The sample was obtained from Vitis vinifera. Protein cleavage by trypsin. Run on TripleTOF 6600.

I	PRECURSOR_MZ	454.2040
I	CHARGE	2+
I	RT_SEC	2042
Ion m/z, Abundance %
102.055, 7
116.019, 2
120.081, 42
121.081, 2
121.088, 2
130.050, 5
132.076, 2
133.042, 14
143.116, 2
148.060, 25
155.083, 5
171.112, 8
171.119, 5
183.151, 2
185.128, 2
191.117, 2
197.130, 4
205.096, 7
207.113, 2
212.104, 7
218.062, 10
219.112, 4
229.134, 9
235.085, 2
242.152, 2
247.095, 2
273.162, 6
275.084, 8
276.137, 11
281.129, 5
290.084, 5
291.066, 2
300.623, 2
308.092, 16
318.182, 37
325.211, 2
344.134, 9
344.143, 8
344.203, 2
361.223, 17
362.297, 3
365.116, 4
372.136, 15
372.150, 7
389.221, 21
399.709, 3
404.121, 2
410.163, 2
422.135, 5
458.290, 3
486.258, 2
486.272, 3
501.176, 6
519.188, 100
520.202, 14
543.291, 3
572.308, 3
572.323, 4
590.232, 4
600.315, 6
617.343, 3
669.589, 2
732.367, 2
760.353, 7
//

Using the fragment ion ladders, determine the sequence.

A precursor at m/z 454.2040 with charge 2+ means a neutral mass of 906.393 Da.

y ladder, starting at 19.018 for water plus a proton, read from the C-terminus:
y1 148.060: +129.042 = E
y2 308.092: +160.032 = C(+57.02)
y3 365.116: +57.024 = G
y4 422.135: +57.019 = G
y5 519.188: +97.053 = P
y6 590.232: +71.044 = A
Step from the final y ion to the whole peptide (MH+): 317.17 = residues left unassigned

b series read N-terminus first; origin at a proton (1.007):
b2 171.112: +170.105 = maybe A + V, or G + L/I; order not shown
b3 318.182: +147.070 = F
b4 389.221: +71.039 = A
b5 486.272: +97.051 = P
b6 543.291: +57.019 = G
b7 600.315: +57.024 = G
b8 760.353: +160.038 = C(+57.02)
The gap from the last b ion to the whole peptide (MH+, less water) is 129.04, which corresponds to E

Partial sequence: (170.105 Da)FAPGGC[Carbamidomethyl]E.

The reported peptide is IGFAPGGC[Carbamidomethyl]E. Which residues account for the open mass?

- IG: calculated 170.106, observed 170.105
Its calculated mass is 906.391 Da, and the precursor gives 906.393.

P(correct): 99%
Fragment assignments:
y1	148.060
y2	308.092
y3	365.116
y4	422.135
y5	519.188
y6	590.232
b2	171.112
b3	318.182
b4	389.221
b5	486.272
b6	543.291
b7	600.315
b8	760.353
y1-H2O	130.050
y2-H2O	290.084
y4-H2O	404.121
y5-H2O	501.176
a2	143.116
a4	361.223
a7	572.323
internal-PG	155.083
internal-FA-CO	191.117
internal-GF	205.096
internal-PGG	212.104
internal-GC[Carbamidomethyl]	218.062
internal-FA	219.112
internal-GGC[Carbamidomethyl]	275.084
internal-GFA	276.137
internal-PGGC[Carbamidomethyl]	372.136
Imm-E	102.055
Imm-F	120.081
Imm-C(cam)	133.042
Imm-F 13C	121.081